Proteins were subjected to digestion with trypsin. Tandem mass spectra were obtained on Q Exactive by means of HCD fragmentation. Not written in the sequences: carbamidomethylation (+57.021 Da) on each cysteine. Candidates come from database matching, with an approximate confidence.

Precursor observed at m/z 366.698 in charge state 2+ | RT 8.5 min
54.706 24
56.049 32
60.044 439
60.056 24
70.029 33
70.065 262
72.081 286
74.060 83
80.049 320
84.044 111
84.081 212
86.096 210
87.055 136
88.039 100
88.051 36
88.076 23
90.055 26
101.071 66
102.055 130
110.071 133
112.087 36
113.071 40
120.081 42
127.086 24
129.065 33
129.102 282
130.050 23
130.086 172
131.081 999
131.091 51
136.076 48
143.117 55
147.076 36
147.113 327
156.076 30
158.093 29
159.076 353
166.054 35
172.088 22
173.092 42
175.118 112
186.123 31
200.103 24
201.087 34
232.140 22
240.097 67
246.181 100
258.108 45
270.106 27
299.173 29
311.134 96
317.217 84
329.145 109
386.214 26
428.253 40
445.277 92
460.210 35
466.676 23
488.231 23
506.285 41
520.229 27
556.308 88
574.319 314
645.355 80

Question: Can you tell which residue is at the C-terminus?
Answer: K, lysine.

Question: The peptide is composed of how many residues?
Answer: 7 residues long.

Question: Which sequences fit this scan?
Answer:
* SAEQAVK (almost certain, 99%)

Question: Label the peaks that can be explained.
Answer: [(60.04, "a1"), (72.08, "imm. V"), (84.04, "imm. E-H2O"), (84.08, "imm. K-NH3"), (101.07, "imm. Q"), (102.06, "imm. E"), (129.10, "y1-H2O"), (130.09, "y1-NH3"), (131.08, "a2"), (147.11, "y1"), (159.08, "b2"), (173.09, "int. AE-CO"), (200.10, "int. QA"), (201.09, "int. AE"), (240.10, "int. EQ-H2O"), (246.18, "y2"), (258.11, "int. EQ"), (270.11, "b3-H2O"), (299.17, "int. QAV"), (311.13, "int. AEQ-H2O"), (317.22, "y3"), (329.15, "int. AEQ"), (428.25, "y4-NH3"), (445.28, "y4"), (556.31, "y5-H2O"), (574.32, "y5"), (645.36, "y6")]